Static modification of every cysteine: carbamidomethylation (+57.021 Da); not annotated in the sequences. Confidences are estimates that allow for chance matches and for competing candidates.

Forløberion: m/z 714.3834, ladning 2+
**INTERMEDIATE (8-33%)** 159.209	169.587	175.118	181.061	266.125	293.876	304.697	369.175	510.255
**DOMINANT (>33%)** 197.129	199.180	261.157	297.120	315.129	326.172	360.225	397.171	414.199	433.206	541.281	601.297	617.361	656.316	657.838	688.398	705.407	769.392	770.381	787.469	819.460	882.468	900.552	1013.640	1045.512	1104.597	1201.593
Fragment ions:
  175.118 y1
  541.281 y4
  656.316 y5
  769.392 y6
  882.468 y7
  1201.593 y10
  601.297 y10²⁺
  657.838 y11²⁺
  199.180 a2
  433.206 internal-IGDF
Call: IIGDFLLDHQTR (firm, 99%)
Formula: C64H102N18O19
Monoisotopic mass: 1426.7569 Da
Mass error: -3.2 ppm
Matched intensity: 33%
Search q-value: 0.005
Residues whose order the peaks leave open: G3-F5, H9-T11
Likely interfering peptide: QADVLIVAGTVVNK/2 at m/z 713.92, with y2 261.157, b3 315.129, y3 360.225, b4 414.199, y6 617.361, y7 688.398, y8 787.469, y9 900.552

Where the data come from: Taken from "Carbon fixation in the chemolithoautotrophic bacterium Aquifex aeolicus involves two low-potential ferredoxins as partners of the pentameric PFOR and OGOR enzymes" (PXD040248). Sample origin: Aquifex aeolicus. Experimental condition: strain: VF5; material: cells; medium: SME mineral medium with H2/CO2 and thiosulfate; time: late exponential phase; extract: soluble fraction. The enzyme used for digestion was trypsin. Instrument: Q Exactive (fragmentation by HCD).